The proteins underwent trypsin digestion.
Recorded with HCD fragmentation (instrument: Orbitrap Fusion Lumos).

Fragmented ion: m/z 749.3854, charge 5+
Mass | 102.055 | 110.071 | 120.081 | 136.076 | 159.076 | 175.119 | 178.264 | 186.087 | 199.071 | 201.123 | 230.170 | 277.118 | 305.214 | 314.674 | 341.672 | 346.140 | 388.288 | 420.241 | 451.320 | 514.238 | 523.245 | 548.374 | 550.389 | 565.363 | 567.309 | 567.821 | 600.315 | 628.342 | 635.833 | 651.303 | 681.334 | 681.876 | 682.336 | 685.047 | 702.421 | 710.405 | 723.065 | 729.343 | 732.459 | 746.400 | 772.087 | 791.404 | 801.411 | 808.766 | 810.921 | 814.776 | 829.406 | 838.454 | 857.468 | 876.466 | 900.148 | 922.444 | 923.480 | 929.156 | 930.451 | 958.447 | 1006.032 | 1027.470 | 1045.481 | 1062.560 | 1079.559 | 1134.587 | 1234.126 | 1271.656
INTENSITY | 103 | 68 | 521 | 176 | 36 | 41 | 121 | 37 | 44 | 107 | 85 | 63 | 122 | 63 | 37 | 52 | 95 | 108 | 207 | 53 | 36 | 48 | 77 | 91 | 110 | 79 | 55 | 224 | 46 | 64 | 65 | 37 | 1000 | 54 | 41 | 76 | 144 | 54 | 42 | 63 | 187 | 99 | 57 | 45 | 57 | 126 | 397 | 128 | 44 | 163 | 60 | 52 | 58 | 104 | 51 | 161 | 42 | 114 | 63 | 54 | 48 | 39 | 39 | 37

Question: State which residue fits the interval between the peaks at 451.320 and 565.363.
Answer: The gap equals 114.043 and corresponds to asparagine (N), which has a residue mass of 114.043.

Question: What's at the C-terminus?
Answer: The residue is lysine (K).

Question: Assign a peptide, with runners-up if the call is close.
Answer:
* (+304.21)-DFDFESANAQFNK(+304.21)EEIDREFHNK(+304.21)	0.99

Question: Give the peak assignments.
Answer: 451.32: y1, 565.36: y2, 702.42: y3, 567.82: y6++, 681.88: y8++, 746.40: y9++, 810.92: y10++, 685.05: y11+++, 723.07: y12+++, 772.09: y13+++, 814.78: y14+++, 838.45: y15+++, 876.47: y16+++, 900.15: y17+++, 929.16: y18+++, 420.24: b1, 567.31: b2, 682.34: b3, 829.41: b4, 958.45: b5, 1045.48: b6, 1027.47: b6-H2O, 801.41: a4, 930.45: a5, 159.08: internal-SA, 186.09: internal-AN, 277.12: internal-FE, 102.06: E immonium, 110.07: H immonium, 120.08: F immonium, 305.21: whole tag

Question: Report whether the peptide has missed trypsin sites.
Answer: 2 (after K13 and R18).

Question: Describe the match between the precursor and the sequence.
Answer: Compared with the calculated m/z (749.3842), the error amounts to +1.6 ppm.